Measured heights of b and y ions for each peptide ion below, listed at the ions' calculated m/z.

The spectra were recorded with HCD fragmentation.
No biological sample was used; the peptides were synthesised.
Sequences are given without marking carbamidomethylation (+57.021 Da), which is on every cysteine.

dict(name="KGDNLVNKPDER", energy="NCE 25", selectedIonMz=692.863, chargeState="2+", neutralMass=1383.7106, msms=[
    (175.119,8,"y1"),
    (301.151,13,"b3"),
    (304.162,100,"y2"),
    (516.241,12,"y4"),
    (528.278,4,"b5"),
    (542.791,5,"y9++"),
    (600.304,3,"y10++"),
    (627.346,8,"b6"),
    (628.815,13,"y11++"),
    (644.336,6,"y5"),
    (741.389,4,"b7"),
    (758.379,11,"y6"),
    (857.448,10,"y7"),
    (869.484,11,"b8"),
    (1081.564,74,"b10"),
    (1084.575,9,"y9"),
    (1210.606,5,"b11"),
    (1256.623,3,"y11")
])

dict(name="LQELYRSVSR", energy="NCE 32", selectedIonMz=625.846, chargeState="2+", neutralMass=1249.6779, msms=[
    (175.119,100,"y1"),
    (242.150,100,"b2"),
    (262.151,14,"y2"),
    (302.680,5,"y5++"),
    (361.219,10,"y3"),
    (371.193,65,"b3"),
    (384.212,10,"y6++"),
    (440.754,87,"y7++"),
    (448.251,37,"y4"),
    (484.277,13,"b4"),
    (505.275,19,"y8++"),
    (538.790,4,"b9++"),
    (569.304,32,"y9++"),
    (604.353,15,"y5"),
    (767.416,6,"y6"),
    (803.441,14,"b6"),
    (880.500,4,"y7"),
    (890.473,6,"b7"),
    (989.541,18,"b8"),
    (1009.543,11,"y8"),
    (1076.573,51,"b9")
])

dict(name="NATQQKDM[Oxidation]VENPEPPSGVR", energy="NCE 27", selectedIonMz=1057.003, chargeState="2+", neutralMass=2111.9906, msms=[
    (175.119,10,"y1"),
    (287.135,3,"b3"),
    (515.294,7,"y5"),
    (543.252,7,"b5"),
    (612.346,100,"y6"),
    (671.347,7,"b6"),
    (785.880,3,"y14++"),
    (786.374,13,"b7"),
    (838.442,50,"y8"),
    (849.909,7,"y15++"),
    (952.485,27,"y9"),
    (964.463,10,"y17++"),
    (999.981,7,"y18++"),
    (1032.478,10,"b9"),
    (1081.527,23,"y10"),
    (1161.521,10,"b10"),
    (1180.596,7,"y11"),
    (1275.563,10,"b11"),
    (1327.631,10,"y12"),
    (1442.658,20,"y13"),
    (1501.659,23,"b13"),
    (1570.753,10,"y14")
])

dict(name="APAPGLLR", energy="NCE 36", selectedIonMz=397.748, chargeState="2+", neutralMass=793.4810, msms=[
    (169.097,53,"b2"),
    (175.119,20,"y1"),
    (240.134,6,"b3"),
    (278.184,34,"y5++"),
    (288.203,4,"y2"),
    (401.287,4,"y3"),
    (458.309,32,"y4"),
    (555.361,100,"y5"),
    (626.398,39,"y6"),
    (723.451,8,"y7")
])